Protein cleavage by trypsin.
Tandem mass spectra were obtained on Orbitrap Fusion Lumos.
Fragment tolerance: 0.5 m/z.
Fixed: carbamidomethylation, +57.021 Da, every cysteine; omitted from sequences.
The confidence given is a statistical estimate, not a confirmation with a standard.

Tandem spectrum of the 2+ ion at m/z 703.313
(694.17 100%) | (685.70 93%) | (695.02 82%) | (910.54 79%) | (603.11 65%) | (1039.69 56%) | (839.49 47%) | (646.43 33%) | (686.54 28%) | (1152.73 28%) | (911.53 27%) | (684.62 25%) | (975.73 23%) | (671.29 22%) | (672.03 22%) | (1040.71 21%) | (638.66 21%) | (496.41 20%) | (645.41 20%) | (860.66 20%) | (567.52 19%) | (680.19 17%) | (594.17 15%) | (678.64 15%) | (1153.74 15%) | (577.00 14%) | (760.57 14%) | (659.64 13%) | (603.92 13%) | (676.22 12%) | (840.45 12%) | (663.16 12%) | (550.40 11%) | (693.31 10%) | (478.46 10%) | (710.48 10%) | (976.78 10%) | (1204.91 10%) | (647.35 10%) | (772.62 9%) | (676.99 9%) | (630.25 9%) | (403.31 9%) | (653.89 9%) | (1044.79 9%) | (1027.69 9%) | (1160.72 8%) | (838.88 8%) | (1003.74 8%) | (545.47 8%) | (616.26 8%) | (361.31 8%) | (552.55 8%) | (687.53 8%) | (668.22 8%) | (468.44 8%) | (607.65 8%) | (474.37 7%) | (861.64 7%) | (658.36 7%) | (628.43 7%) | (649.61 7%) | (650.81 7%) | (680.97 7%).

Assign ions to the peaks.
y3 +NNR = 403.31, y4 +M(+15.99) = 550.40, y5 +C = 710.48, y6 +E = 839.49, y7 +A = 910.54, y8 +E = 1039.69, y9 +L = 1152.73, y9++ = 577.00, b5 = 496.41, b6 +A = 567.52, b9 +ECM(+15.99) = 1003.74, b5-H2O = 478.46, a5 = 468.44, prec-H2O++ = 694.17, y6 13C = 840.45, y7 13C = 911.53, y8 13C = 1040.71, y9 13C = 1153.74

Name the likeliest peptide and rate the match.
GPVLEAECM(+15.99)NNR - 0.99

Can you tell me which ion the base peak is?
It is prec-H2O++ at m/z 694.17: the whole peptide after loss of water.

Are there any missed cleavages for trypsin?
No.

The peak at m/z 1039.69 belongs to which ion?
m/z 1039.69: y8, the last 8 residues (EAECMNNR), charge 1+.